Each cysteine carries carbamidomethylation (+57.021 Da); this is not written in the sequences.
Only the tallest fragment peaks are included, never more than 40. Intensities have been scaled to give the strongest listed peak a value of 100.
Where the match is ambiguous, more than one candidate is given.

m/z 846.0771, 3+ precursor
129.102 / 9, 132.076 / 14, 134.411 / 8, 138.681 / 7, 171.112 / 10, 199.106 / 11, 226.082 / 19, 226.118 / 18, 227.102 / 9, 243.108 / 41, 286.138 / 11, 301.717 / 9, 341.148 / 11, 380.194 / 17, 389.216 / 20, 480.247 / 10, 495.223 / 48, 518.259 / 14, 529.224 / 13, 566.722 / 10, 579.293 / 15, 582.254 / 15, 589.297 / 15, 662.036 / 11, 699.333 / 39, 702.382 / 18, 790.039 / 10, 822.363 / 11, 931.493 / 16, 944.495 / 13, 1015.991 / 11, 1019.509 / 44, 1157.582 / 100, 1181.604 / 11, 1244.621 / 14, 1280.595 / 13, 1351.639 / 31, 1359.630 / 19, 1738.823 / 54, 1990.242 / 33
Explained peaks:
- y1-H2O, 129.10
- b2, 171.11
- int. PE-CO, 199.11
- int. PQ, 226.12
- int. PE, 227.10
- int. NQ, 243.11
- int. VGE, 286.14
- int. PQD, 341.15
- int. PGPQ, 380.19
- y3, 389.22
- int. PGPQD, 495.22
- y4, 518.26
- y10++, 579.29
- int. PGPQDS, 582.25
- y5, 589.30
- b7, 699.33
- y6, 702.38
- y8, 931.49
- y10, 1157.58
- y11, 1244.62
- y12, 1359.63
- y16, 1738.82
Ranked matches: {"VAVGEQDVPGPQDSPETQLAENQK": "fairly confident, 90%"}
Elemental formula: C106H170N30O42
Monoisotopic mass: 2535.2089 Da
Precursor mass error: +0.2 ppm
Matched intensity: 65%
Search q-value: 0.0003
Protein match: SUN domain-containing ossification factor (LOC113501335, A0A7E5WC88)
Location: 64-87
Organism: Trichoplusia ni
Observed mass: 2535.209 Da
Stretches of unproven order: V1-A2, V3-D7, P9-Q12, P15-E16, T17-Q18, N22-K24

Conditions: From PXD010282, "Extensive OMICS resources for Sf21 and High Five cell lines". Species listed for the study: Spodoptera frugiperda and Trichoplusia ni. Sample details: strain: High Five; material: cells; extract: tryptic peptides, high pH reversed-phase prefractionated; method: MaxQuant Andromeda peak list, HCD FTMS. Proteolytic enzyme: trypsin. Fragment m/z values are singly charged equivalents where a charge could be assigned, and as recorded otherwise.